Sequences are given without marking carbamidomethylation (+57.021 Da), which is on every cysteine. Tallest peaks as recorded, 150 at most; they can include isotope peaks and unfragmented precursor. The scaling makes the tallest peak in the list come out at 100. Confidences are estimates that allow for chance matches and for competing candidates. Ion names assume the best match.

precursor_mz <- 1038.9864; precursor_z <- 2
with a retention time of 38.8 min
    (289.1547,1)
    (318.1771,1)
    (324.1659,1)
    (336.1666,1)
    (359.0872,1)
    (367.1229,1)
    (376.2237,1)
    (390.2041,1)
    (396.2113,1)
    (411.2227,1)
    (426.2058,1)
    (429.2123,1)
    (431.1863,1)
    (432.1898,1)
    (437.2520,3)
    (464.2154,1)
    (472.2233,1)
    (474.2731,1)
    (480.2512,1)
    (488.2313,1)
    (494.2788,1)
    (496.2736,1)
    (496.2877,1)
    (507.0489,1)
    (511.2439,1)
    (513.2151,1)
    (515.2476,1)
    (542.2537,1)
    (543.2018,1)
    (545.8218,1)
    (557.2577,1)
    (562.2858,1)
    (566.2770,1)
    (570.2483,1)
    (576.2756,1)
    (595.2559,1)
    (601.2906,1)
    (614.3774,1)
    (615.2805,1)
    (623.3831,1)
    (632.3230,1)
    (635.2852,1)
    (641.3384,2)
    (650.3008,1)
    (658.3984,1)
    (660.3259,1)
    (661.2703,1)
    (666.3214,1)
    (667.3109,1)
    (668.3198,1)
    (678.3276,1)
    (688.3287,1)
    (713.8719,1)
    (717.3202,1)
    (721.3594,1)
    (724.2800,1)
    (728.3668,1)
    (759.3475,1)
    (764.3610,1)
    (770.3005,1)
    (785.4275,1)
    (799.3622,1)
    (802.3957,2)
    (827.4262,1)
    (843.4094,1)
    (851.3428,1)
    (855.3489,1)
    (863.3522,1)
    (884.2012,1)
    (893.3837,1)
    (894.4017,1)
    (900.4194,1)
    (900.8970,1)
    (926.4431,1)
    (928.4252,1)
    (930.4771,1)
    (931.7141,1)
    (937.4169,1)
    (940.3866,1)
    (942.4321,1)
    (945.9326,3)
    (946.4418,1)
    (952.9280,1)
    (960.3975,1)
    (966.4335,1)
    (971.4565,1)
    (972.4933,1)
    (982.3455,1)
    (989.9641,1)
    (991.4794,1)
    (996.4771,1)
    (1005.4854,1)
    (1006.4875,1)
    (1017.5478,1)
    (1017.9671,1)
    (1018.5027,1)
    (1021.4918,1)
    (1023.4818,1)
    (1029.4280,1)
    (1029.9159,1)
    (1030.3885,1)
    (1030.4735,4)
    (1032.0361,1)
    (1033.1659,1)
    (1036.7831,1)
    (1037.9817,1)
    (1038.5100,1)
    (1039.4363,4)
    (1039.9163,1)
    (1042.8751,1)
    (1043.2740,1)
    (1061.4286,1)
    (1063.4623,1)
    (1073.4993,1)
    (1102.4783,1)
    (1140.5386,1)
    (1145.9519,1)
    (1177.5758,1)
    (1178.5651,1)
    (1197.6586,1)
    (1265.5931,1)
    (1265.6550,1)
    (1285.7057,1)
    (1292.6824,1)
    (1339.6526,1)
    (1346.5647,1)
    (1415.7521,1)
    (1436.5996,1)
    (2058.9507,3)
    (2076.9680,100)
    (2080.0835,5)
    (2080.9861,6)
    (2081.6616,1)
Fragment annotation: y4 = 480.2512, y8 = 900.4194, y9 +A = 971.4565, y13 = 1436.5996, y17^2+ = 945.9326, b3 +VSH = 324.1659, b4 +L = 437.2520, b5 +G = 494.2788, b6 +F = 641.3384, b7 +S = 728.3668, b9 +NY = 1005.4854, b11 +TA = 1177.5758, b15^2+ = 799.3622, y17-NH3^2+ = 937.4169, precursor-NH3^2+ = 1030.4735, precursor = 2076.9680, y17^2+ isotope = 946.4418, b9 isotope = 1006.4875
Assignment: VSHLGFSNYTASFADFDAK - probable, 90%
Formula: C95H133N23O30; Calculated mass: 2075.9589 Da; Taxon: Caulobacter vibrioides; Precursor neutral mass: 2075.958 Da; Residues whose order the peaks leave open: V1-S2, N8-Y9, S12-D15, F16-K19

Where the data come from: The sample analysed here came from Caulobacter vibrioides NA1000. The sample: strain: NA1000; material: whole cells. Proteins were proteolysed with trypsin. The mass spectrometer was timsTOF Pro.